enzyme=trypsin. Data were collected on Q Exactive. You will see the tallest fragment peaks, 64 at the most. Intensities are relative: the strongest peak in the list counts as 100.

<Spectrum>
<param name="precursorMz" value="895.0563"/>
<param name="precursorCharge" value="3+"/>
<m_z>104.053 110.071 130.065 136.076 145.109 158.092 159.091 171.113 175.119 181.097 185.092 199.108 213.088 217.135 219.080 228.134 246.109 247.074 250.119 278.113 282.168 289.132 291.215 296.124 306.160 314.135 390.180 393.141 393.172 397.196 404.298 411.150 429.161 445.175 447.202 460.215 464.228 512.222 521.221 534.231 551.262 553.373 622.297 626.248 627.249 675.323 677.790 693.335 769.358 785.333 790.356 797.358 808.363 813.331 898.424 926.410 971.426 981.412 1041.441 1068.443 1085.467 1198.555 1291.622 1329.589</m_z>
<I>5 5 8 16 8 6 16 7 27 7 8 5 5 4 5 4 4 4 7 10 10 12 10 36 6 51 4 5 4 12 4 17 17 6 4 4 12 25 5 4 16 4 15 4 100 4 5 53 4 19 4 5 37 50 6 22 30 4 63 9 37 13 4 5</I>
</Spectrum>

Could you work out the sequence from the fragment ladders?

Precursor: m/z 895.0563; charge: 3+; neutral mass: 2682.147 Da.

y series read C-terminus first; origin at water plus a proton (19.018):
y1 175.119: +156.101 = R
y2 306.160: +131.041 = M
y4 464.228: +158.068 = a gap that could be A + S, or G + T
y5 551.262: +87.034 = S
y6 622.297: +71.035 = A
y7 693.335: +71.038 = A
y8 808.363: +115.028 = D
y9 971.426: +163.063 = Y
y10 1085.467: +114.041 = N
y11 1198.555: +113.088 = L/I
y12 1329.589: +131.034 = M
End of the y ladder to MH+: 1353.57 = a gap that this step does not resolve

b series read N-terminus first; origin at a proton (1.007):
b1 282.168: +281.161 = H with the terminal +144.10
b2 397.196: +115.028 = D
b3 512.222: +115.026 = D
b4 627.249: +115.027 = D
b5 813.331: +186.082 = W
b6 926.410: +113.079 = L/I
b7 1041.441: +115.031 = D

From b 1041.441, y 1329.589 and the neutral mass: 313.13 = a gap that this step does not resolve

These steps get as far as [iTRAQ4plex]-HDDDWLD[313.13]MLNYDAAS[158.068]MR, leaving the gaps open. Any L could be I.

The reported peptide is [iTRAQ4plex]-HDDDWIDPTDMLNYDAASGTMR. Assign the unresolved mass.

Gap 313.13 -> PTD (313.127)
Gap 158.068 -> GT (158.069)
Peptide mass: 2682.145 Da (calculated).

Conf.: confident, 99%
Assigned peaks: M immonium = 104.053; H immonium = 110.071; Y immonium = 136.076; whole tag = 145.109; y1-NH3+ = 158.092; W immonium = 159.091; int PT-CO = 171.113; y1+ = 175.119; int PT-H2O = 181.097; int DP-CO = 185.092; int PT = 199.108; int DP = 213.088; int DM-CO = 219.080; int LN = 228.134; int SGT = 246.109; int DM = 247.074; int NY-CO = 250.119; int NY = 278.113; b1+ = 282.168; y2-NH3+ = 289.132; int DPT-H2O = 296.124; y2+ = 306.160; int DPT = 314.135; y3-NH3+ = 390.180; int NYD = 393.141; b2+ = 397.196; int DPTD = 429.161; int PTDM = 445.175; y4-NH3+ = 447.202; y4+ = 464.228; b3+ = 512.222; b7++ = 521.221; y5-NH3+ = 534.231; y5+ = 551.262; y6+ = 622.297; b4+ = 627.249; y7-H2O+ = 675.323; b10++ = 677.790; y7+ = 693.335; a5+ = 785.333; y8-H2O+ = 790.356; y8+ = 808.363; b5+ = 813.331; a6+ = 898.424; b6+ = 926.410; y9+ = 971.426; b7+ = 1041.441; y10-NH3+ = 1068.443; y10+ = 1085.467; y11+ = 1198.555; y12+ = 1329.589